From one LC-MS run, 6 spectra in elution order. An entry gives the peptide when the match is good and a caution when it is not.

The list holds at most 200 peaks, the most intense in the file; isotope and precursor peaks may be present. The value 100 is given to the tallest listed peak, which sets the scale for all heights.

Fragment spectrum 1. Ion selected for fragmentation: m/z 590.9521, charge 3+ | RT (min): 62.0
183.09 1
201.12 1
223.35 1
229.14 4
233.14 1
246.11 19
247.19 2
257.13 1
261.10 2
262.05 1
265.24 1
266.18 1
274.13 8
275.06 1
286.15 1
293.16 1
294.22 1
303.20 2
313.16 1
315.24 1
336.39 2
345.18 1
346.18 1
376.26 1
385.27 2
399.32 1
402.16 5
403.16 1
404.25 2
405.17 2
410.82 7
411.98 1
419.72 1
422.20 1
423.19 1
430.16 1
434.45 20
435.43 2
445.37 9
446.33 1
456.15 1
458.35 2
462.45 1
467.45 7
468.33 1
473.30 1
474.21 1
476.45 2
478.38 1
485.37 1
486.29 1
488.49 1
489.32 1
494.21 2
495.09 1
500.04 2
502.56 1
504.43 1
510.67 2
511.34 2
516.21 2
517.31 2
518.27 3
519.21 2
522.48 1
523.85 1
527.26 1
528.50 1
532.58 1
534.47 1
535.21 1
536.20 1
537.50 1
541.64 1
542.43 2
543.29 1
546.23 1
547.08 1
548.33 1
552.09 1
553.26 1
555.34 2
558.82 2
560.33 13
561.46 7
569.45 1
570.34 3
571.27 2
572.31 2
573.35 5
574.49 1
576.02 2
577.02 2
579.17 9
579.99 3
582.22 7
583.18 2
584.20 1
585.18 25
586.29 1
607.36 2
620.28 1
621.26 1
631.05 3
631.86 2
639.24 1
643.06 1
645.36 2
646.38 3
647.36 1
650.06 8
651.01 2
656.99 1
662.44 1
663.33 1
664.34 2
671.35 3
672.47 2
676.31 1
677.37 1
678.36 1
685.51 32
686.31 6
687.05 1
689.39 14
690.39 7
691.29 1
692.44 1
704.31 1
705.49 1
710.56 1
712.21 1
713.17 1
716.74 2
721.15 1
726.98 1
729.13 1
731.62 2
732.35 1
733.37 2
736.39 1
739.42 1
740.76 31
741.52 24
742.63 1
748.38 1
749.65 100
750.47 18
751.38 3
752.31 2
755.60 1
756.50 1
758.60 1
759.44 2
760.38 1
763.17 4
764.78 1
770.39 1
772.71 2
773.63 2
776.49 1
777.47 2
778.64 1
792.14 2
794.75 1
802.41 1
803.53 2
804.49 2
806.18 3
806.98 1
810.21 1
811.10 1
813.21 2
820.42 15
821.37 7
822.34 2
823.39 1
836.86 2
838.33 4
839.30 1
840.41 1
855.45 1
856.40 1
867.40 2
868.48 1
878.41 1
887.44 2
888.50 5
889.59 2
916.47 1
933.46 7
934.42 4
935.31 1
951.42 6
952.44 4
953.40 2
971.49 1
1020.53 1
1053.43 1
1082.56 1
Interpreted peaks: a2 246.11, b2 274.13, b3 402.16, b3 13C 403.16, y4 445.37, y4 13C 446.33, y5 560.33, p-18(3+) 585.18, y11(2+) 650.06, y6-18 671.35, y6-18 13C 672.47, y12(2+) 685.51, y6 689.39, y6 13C 690.39, y13-18(2+) or y13-17(2+) 740.76, y13(2+) 749.65, y7 820.42, y7 13C 821.37, b7 838.33, b7 13C 839.30, b8 951.42, b8 13C 952.44
Peptide: C(cam)IQAN(deam)YSLMEN(deam)GKIK - 0.95
Mods: carbamidomethylation on C1, deamidation on N5 and deamidation on N11 | Precursor error: +0.9 ppm | Backbone bonds with an ion: 8 of 14 | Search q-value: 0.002 | From protein: Apolipoprotein D (APOD, P05090) | Protein positions: 61-75 | Observed mass: 1769.834 Da

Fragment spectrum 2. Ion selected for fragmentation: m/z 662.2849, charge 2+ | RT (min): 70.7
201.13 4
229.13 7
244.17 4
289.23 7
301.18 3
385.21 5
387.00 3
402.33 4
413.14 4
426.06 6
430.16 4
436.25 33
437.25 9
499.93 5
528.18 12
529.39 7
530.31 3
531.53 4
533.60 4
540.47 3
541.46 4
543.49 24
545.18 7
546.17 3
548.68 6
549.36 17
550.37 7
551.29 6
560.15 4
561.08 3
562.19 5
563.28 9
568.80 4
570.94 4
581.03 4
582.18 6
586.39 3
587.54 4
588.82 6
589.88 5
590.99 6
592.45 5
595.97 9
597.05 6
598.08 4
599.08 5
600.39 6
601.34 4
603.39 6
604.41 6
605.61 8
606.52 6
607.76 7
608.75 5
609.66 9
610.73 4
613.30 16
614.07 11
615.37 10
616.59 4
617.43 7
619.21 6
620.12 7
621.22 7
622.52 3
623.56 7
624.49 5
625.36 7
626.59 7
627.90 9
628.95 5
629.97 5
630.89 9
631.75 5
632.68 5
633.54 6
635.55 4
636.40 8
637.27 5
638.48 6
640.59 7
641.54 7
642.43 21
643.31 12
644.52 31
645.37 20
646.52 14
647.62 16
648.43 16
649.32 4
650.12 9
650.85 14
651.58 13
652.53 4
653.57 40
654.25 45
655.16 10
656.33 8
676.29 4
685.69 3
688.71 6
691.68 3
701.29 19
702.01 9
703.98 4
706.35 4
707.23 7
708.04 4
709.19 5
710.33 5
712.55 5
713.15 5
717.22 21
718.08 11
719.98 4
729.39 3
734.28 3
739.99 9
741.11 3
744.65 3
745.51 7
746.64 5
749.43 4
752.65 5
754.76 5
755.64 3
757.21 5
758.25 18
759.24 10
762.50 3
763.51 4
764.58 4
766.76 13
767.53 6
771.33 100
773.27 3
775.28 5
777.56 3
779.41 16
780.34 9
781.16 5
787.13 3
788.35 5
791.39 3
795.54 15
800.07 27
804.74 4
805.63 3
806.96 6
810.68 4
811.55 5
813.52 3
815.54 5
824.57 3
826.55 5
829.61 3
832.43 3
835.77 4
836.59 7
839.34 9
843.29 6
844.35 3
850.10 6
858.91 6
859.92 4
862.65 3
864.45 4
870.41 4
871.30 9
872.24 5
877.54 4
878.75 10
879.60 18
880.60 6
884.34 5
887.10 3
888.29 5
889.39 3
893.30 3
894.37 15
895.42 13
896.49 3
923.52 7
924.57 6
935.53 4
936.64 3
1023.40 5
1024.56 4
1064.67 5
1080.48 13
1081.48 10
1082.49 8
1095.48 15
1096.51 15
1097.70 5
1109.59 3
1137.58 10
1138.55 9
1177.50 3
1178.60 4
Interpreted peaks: b2 244.17, y2 289.23, b3 301.18, b4 430.16, y3 436.25, y3 13C 437.25, b5 545.18, b5 13C 546.17, y4 549.36, y4 13C 550.37, p-18(2+) 653.57, p-17(2+) 654.25, b7 775.28, y6 779.41, y6 13C 780.34, b8 888.29, b8 13C 889.39, y7 894.37, y9 1080.48, y9 13C 1081.48, y10 1137.58, y10 13C 1138.55
Peptide: WGGEDDDIFNR - 0.90
Mods: none | Precursor error: +1.9 ppm | Backbone bonds with an ion: 8 of 10 | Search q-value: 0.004 | Observed mass: 1322.555 Da | Termini: one end was not made by the enzyme

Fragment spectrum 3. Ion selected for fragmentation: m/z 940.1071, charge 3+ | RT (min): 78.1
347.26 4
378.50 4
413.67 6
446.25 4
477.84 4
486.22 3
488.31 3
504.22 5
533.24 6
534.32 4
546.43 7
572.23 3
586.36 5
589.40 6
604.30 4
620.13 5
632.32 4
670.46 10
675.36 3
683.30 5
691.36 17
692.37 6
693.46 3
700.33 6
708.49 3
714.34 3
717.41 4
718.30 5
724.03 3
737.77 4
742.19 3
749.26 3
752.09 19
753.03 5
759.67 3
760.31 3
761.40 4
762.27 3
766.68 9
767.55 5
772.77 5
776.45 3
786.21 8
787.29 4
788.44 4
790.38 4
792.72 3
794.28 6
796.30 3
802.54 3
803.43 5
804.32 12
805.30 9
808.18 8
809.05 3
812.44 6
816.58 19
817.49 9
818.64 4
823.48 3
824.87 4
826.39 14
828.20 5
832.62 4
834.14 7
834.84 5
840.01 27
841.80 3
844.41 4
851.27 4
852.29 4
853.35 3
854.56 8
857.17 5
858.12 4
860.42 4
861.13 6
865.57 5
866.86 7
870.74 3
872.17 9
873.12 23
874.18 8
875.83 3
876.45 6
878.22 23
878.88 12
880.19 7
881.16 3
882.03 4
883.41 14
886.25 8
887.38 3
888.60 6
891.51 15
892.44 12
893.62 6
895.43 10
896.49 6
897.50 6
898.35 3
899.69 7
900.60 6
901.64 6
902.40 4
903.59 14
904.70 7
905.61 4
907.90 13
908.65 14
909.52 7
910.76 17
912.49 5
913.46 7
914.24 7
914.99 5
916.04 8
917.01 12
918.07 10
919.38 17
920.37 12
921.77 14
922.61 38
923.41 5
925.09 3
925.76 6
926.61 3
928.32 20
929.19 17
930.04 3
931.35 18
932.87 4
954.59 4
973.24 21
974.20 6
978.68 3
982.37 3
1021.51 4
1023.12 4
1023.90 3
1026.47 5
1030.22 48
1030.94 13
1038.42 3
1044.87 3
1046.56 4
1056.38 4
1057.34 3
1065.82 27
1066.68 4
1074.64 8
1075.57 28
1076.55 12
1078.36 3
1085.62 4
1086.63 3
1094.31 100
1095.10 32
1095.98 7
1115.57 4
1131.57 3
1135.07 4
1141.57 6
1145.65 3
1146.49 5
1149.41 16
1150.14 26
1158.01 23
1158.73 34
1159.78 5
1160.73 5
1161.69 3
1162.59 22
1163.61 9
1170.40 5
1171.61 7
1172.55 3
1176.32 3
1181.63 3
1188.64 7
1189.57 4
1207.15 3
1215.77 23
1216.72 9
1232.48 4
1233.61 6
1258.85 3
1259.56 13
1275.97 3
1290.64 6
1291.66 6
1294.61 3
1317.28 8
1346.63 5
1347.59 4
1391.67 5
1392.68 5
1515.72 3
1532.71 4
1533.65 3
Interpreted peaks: y12(2+) 752.09, y13(2+) 816.58, y7 826.39, y14(2+) 873.12, b10-17 928.32, y8 954.59, y16(2+) 973.24, y17(2+) 1030.22, y9-17 or b11 1074.64, y19(2+) 1094.31, y20(2+) 1158.73, y22(2+) 1259.56, y23(2+) 1317.28
Peptide: ANDSDQGAN(deam)AEIEYTFHQAPEVVRR - 0.55 / ANDSDQ(deam)GANAEIEYTFHQAPEVVRR - 0.20 / AN(deam)DSDQGANAEIEYTFHQAPEVVRR - 0.20
Too few site-determining ions to place the modification firmly.
From protein: Protocadherin-1 (PCDH1, Q08174) | Protein positions: 304-328 | Observed mass: 2817.299 Da

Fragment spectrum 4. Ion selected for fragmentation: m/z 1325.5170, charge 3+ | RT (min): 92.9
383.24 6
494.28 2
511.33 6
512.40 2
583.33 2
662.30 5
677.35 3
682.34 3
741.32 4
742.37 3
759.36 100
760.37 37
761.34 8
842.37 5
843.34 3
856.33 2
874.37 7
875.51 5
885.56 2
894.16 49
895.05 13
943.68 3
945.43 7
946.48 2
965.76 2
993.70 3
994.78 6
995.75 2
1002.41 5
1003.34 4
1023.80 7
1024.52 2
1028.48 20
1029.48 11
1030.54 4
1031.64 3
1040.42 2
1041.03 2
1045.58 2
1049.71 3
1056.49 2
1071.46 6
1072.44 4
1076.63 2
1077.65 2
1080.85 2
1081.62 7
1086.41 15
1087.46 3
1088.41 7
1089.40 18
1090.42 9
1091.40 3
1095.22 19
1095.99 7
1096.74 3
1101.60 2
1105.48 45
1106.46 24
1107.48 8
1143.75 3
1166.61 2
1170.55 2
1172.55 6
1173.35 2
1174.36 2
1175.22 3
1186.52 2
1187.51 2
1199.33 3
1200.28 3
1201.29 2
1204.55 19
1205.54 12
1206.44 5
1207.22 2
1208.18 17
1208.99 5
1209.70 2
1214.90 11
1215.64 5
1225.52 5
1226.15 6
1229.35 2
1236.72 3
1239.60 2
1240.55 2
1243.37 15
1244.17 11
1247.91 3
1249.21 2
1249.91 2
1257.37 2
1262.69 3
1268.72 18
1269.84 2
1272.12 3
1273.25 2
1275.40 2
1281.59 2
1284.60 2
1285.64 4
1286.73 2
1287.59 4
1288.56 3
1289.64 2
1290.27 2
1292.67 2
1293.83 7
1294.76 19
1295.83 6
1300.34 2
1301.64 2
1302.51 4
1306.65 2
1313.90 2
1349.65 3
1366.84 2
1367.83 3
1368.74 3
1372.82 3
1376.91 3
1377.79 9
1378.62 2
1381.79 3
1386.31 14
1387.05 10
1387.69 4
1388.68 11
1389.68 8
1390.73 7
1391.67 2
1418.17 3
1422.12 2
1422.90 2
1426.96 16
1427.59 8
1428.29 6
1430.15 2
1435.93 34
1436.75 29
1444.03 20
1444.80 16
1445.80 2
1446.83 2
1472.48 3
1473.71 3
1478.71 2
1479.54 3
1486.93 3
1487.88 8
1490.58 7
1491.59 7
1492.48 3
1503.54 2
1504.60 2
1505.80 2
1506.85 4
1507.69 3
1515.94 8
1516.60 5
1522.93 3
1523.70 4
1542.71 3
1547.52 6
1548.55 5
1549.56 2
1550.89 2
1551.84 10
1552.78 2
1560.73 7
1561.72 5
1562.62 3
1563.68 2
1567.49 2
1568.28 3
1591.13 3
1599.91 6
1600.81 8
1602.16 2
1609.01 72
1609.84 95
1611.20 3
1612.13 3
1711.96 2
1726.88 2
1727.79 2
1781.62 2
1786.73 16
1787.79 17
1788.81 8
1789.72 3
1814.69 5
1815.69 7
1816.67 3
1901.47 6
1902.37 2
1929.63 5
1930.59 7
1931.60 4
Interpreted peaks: y3 383.24, y4 511.33, y4 13C 512.40, y5 662.30, y6 759.36, y6 13C 760.37, b7 842.37, b7 13C 843.34, y7 874.37, y7 13C 875.51, y16(2+) 894.16, y8 945.43, y8 13C 946.48, b8 1002.41, b8 13C 1003.34, b9 1089.40, b9 13C 1090.42, b20(2+) 1095.22, y9 1105.48, y9 13C 1106.46, y10 1204.55, y10 13C 1205.54, b22(2+) 1208.18, y22(2+) 1214.90, b11 or y23(2+) 1243.37, b26(2+) or y26-18(2+) 1386.31, y12 1388.68, y12 13C 1389.68, b27(2+) 1435.93, y27(2+) 1444.03, b13-18 1472.48, b13 1490.58, b13 13C 1491.59, b28(2+) 1515.94, b14 1547.52, b14 13C 1548.55, y14 1560.73, y14 13C 1561.72, b30(2+) 1609.01, y16 or a17 1786.73, b17 1814.69
Peptide: GDGWHC(cam)EC(cam)SPGSC(cam)GPGLDC(cam)VPEGDALVC(cam)ADPC(triox)QAHR - 0.90
Mods: carbamidomethylation on C6, carbamidomethylation on C8, carbamidomethylation on C13, carbamidomethylation on C19, carbamidomethylation on C28 and trioxidation on C32 | Precursor error: +0.4 ppm | Backbone bonds with an ion: 17 of 35 | From protein: Uromodulin (UMOD, P07911) | Protein positions: 143-178 | Observed mass: 3973.529 Da

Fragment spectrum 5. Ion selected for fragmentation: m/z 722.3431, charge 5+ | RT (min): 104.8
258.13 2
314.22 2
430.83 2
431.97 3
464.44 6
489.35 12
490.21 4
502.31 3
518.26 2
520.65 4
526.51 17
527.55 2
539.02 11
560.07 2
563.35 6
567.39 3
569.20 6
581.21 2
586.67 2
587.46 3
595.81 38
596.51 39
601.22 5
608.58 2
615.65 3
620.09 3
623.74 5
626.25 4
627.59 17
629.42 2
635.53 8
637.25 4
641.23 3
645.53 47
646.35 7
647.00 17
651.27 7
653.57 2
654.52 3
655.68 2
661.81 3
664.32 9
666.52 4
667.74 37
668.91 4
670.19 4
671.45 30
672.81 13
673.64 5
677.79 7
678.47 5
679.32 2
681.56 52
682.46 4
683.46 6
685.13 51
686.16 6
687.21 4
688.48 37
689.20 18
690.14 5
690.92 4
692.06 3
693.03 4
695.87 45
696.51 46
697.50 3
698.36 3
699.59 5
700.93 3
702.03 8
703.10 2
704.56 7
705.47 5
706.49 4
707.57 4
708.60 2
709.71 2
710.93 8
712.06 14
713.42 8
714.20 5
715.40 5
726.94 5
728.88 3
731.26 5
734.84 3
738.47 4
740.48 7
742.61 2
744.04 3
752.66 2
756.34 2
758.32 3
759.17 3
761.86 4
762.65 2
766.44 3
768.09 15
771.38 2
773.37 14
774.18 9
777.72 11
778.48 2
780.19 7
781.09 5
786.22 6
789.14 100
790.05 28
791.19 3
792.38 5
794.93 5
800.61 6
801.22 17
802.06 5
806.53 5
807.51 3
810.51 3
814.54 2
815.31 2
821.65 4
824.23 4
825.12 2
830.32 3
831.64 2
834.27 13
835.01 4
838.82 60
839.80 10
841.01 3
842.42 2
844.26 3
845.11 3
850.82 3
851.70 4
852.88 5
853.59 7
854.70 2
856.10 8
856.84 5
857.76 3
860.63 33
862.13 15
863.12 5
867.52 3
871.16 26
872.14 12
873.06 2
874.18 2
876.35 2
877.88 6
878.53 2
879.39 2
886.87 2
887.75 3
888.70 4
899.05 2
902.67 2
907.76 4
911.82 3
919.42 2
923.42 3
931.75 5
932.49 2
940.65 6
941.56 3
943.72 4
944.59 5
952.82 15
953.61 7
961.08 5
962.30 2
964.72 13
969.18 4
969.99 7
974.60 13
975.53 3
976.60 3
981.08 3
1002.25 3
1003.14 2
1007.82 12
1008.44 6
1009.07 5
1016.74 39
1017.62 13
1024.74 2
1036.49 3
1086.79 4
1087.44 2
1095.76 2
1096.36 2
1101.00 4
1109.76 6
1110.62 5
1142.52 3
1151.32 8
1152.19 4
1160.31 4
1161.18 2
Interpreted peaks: b3 258.13, y9(2+) 489.35, b5 502.31, y10(2+) 539.02, y11(2+) 595.81, y12(2+) 645.53, b6 688.48, y13(2+) 695.87, y7-18 773.37, y7-18 13C 774.18, y14(2+) 789.14, b15(2+) 871.16, b16(2+) 952.82, b17(2+) 1016.74
Peptide: VASPFWPENYPHNSNYQWTVNVN(deam)ASHVVHGR - 0.70 / VASPFWPENYPHNSNYQWTVN(deam)VNASHVVHGR - 0.15
Too few site-determining ions to place the modification firmly.
From protein: Cubilin (CUBN, O60494) | Protein positions: 1863-1893 | Observed mass: 3606.679 Da

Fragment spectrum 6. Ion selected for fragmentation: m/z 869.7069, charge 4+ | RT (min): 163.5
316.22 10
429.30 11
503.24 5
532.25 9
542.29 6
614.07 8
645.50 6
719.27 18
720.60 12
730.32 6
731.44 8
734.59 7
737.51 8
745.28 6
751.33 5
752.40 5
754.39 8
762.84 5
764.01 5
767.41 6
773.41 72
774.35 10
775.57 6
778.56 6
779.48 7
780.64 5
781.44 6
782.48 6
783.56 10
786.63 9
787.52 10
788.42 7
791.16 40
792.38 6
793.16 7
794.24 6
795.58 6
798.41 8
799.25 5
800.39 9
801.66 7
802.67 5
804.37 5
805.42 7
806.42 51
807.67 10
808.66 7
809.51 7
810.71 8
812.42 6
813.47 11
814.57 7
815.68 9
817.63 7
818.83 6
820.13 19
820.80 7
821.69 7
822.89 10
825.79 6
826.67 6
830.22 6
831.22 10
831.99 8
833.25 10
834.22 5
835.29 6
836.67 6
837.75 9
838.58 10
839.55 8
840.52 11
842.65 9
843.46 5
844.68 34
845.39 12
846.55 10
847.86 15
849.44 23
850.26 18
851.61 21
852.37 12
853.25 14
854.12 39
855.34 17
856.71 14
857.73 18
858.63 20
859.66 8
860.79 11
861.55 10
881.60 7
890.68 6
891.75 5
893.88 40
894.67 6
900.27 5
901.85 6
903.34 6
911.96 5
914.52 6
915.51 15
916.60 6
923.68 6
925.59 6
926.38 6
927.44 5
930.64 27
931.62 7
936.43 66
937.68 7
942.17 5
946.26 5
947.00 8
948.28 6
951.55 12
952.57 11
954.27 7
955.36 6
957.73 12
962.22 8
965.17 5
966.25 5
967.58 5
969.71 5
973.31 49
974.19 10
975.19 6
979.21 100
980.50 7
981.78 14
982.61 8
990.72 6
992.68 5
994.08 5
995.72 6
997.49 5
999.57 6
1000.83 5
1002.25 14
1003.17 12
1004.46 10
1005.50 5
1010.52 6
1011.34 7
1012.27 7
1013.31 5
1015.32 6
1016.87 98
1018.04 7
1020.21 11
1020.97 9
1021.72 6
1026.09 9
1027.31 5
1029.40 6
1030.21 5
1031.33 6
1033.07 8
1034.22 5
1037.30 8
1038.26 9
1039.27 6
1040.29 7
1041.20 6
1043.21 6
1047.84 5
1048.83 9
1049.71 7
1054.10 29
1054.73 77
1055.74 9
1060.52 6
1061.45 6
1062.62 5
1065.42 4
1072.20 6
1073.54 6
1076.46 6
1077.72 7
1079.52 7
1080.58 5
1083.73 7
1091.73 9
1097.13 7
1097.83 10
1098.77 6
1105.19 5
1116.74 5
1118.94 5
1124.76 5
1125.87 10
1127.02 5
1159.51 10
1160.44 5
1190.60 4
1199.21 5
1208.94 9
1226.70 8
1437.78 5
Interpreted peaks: b2 316.22, b3 429.30, y4 503.24, b4 542.29, y18(3+) 720.60, y6 731.44, b12(2+) 737.51, y20(3+) 773.41, y13(2+) 783.56, b6 798.41, y21(3+) 806.42, b14(2+) 842.65, y22(3+) 844.68, y23(3+) 893.88, y24(3+) 936.43, y8 951.55, y25(3+) 979.21, y17(2+) 1002.25, y26(3+) 1016.87, y27(3+) 1054.73, b8 1060.52, y9 1079.52, y9 13C 1080.58, b19(2+) 1125.87, b9 1159.51, b9 13C 1160.44, y21(2+) 1208.94, y10 1226.70
Peptide: WELLQQM(ox)N(deam)VGTRPINLEPIFQGYIDSLKR - 0.55 / WELLQQM(ox)NVGTRPIN(deam)LEPIFQGYIDSLKR - 0.15 / WELLQQ(deam)M(ox)NVGTRPINLEPIFQGYIDSLKR - 0.10 / WELLQ(deam)QM(ox)NVGTRPINLEPIFQGYIDSLKR - 0.10
Too few site-determining ions to place the modification firmly.
From protein: Keratin, type II cytoskeletal 2 epidermal (KRT2, P35908) | Protein positions: 210-238 | Observed mass: 3474.798 Da

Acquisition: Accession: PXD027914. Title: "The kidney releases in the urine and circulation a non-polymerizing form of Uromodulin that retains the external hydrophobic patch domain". This one is from Homo sapiens. Recorded for this sample: method: Orbitrap Fusion Lumos, trypsin digest, CID. Enzyme: trypsin. Fragmentation method: CID. The fragment scans are low resolution (about ±0.5 m/z).